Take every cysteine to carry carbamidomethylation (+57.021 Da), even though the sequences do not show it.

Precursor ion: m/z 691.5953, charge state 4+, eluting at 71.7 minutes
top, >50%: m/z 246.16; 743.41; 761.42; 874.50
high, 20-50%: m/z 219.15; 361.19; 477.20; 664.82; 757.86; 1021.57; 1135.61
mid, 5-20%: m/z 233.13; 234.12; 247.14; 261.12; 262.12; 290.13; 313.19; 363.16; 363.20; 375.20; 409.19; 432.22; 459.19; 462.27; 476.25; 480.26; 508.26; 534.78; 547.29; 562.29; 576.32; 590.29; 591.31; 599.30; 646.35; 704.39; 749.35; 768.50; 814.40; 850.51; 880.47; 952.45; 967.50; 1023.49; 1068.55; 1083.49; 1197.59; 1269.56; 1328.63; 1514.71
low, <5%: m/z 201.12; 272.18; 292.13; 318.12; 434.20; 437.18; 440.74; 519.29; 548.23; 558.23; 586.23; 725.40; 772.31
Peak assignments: y2 (246.16) | y3 (361.19) | y4 (432.22) | y6 (646.35) | y7 (743.41) | y8 (880.47) | y8^2+ (440.74) | y9 (967.50) | y10 (1068.55) | y10^2+ (534.78) | y11 (1197.59) | y11^2+ (599.30) | y12 (1328.63) | y12^2+ (664.82) | y13 (1514.71) | y13^2+ (757.86) | y14^2+ (814.40) | b3 (313.19) | b4 (476.25) | b5 (547.29) | y7-18 (725.40) | y7-18^2+ (363.20) | y11-18^2+ (590.29) | y13-17^2+ (749.35) | a5 (519.29) | internal PY-28 (233.13) | internal PY (261.12) | internal QY (292.13) | internal PYTD (477.20)
Proposed peptides:
* AIQYAPYTDLIWMETSHPTIADAR - near certain
Modified residues: none
Molecular formula: C125H187N31O38S
Calculated monoisotopic mass: 2762.3374 Da
Precursor mass error: +5.3 ppm
Share of listed intensity explained: 49%
Bond coverage: 15 of 23
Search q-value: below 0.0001
Observed mass: 2762.352 Da
Probable co-eluting peptide: VFNFLGLEVSTR, charge 2, m/z 691.38; its peaks: y4 (462.27) | b4 (508.26) | y5 (591.31) | y6 (704.39) | y7 (761.42) | y8 (874.50) | y9 (1021.57) | y10 (1135.61)

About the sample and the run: The protease used was trypsin. The technique used to fragment the peptides was HCD.